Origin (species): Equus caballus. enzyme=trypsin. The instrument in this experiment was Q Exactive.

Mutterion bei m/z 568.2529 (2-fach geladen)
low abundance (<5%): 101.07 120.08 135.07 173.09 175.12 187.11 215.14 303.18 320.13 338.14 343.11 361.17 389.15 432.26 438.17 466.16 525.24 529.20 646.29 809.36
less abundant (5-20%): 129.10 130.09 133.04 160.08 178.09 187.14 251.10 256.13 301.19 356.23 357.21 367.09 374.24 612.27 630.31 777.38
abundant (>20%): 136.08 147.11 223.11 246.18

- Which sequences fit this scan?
  #1 SYSSVSC[+47.9847]QVK (highly likely)

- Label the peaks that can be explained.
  [(223.11, "a2"), (136.08, "Y immonium"), (147.11, "y1"), (246.18, "y2"), (130.09, "y1-NH3"), (251.10, "b2"), (357.21, "y3-NH3"), (129.10, "y1-H2O"), (374.24, "y3"), (356.23, "y3-H2O"), (367.09, "SC[+47.9847]Q internal"), (612.27, "y5"), (525.24, "y4"), (466.16, "VSC[+47.9847]Q internal"), (101.07, "Q immonium"), (187.11, "SV internal"), (320.13, "b3-H2O"), (361.17, "SSVS internal"), (338.14, "b3")]

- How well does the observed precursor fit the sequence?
  The m/z should be 568.2504 in theory, so the error is +4.3 ppm.

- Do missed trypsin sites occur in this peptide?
  None.

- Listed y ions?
  y1, y2, y3, y4 and y5.

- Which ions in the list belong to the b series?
  b2 and b3.